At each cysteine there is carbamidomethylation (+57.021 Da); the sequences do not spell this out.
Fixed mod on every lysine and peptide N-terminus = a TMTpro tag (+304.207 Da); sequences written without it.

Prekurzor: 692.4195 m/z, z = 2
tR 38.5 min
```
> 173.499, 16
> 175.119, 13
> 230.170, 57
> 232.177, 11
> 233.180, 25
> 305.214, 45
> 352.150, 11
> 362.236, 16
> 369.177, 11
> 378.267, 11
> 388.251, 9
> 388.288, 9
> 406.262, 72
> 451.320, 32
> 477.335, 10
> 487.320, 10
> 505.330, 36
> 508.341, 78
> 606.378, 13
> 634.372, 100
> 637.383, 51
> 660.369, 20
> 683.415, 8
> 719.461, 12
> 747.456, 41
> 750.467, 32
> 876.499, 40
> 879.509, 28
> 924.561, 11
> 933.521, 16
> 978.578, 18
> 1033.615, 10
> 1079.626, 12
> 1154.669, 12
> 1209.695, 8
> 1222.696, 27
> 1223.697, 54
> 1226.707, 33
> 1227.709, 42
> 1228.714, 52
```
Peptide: TVEIEGK, probability 99%
Calculated monoisotopic mass: 1382.8266 Da
Precursor mass error: -1.6 ppm
Bond coverage: 6 of 6
From protein: Ras-related protein Rab-13 (Rab13, P35286)
Protein positions: 49-55
Precursor neutral mass: 1382.824 Da
Residues whose order the peaks leave open: none
Ion assignments:
451.320 → y1
508.341 → y2
637.383 → y3
750.467 → y4
879.509 → y5
978.578 → y6
406.262 → b1
505.330 → b2
634.372 → b3
747.456 → b4
876.499 → b5
933.521 → b6
487.320 → b2-H2O
378.267 → a1
477.335 → a2
606.378 → a3
719.461 → a4
683.415 → parent-H2O^2
305.214 → cleaved tag

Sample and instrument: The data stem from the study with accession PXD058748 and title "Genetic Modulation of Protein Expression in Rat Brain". Sample organism: Rattus norvegicus. Experimental condition: material: whole brain. Digestion: trypsin. Note that the data were acquired on Orbitrap Fusion with HCD fragmentation.